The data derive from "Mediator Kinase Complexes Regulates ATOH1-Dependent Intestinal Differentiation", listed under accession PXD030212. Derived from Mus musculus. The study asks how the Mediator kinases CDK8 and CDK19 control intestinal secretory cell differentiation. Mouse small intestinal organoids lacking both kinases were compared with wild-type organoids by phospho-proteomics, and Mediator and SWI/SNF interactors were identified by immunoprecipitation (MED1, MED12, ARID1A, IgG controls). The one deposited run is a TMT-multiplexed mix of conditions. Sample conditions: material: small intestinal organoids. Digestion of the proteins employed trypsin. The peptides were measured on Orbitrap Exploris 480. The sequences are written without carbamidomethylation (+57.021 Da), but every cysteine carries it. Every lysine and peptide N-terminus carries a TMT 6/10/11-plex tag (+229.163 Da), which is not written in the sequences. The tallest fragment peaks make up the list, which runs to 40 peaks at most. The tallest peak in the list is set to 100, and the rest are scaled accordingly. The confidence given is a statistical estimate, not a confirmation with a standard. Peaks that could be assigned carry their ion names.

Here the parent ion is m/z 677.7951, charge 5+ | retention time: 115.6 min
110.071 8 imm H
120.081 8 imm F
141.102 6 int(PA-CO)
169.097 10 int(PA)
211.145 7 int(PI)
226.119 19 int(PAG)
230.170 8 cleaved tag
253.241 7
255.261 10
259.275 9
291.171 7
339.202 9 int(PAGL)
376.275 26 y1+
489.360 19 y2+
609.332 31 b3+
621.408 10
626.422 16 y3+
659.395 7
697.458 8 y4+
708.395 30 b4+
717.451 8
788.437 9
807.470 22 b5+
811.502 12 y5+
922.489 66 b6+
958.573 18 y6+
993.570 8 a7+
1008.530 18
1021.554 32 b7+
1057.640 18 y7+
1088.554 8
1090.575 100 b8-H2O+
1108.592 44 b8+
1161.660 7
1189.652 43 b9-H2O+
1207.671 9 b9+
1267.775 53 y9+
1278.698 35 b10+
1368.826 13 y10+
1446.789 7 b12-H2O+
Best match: QNHVVDVSVAVSTPAGLITPIVFNAHIK
How sure: high, 99%
Next best: n/a
Modified residues: only the fixed ones
Chemical formula: C149[13C]8H256N38[15N]2O42
Intensity explained: 87%
Bonds covered: 17 of 27
Protein match: Dihydrolipoyllysine-residue acetyltransferase component of pyruvate dehydrogenase complex, mitochondrial (Dlat, Q8BMF4)
Precursor neutral mass: 3383.939 Da